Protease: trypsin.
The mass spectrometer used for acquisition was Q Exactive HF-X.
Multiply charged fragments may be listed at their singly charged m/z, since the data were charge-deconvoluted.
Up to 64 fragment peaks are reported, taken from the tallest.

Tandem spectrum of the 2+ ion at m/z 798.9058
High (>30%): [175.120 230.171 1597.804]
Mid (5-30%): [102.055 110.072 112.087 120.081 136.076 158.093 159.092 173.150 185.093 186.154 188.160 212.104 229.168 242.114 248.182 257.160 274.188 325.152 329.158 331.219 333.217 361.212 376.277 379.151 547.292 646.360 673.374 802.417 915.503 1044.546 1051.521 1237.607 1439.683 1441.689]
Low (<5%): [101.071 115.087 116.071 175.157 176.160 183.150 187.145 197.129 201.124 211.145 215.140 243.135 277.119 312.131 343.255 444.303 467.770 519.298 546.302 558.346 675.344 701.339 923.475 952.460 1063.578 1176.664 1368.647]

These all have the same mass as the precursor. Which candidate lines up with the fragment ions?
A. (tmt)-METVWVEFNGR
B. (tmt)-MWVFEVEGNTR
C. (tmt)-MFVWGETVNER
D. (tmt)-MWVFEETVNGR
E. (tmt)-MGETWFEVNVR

(tmt)-MWVFEETVNGR, candidate D. How many b and y ions does each candidate match? 2 for A, 5 for B, 2 for C, 7 for D and 3 for E.

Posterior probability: 0.99
Identified fragments: imm E 102.055, imm R-NH3 112.087, imm F 120.081, y(1)-NH3+ 158.093, imm W 159.092, y(1)+ 175.120, intact tag 230.171, y(3)-NH3+ 329.158, a(1)+ 333.217, b(1)+ 361.212, a(2)+ 519.298, y(5)+ 546.302, b(2)+ 547.292, b(3)+ 646.360, y(6)+ 675.344, b(6)+ 1051.521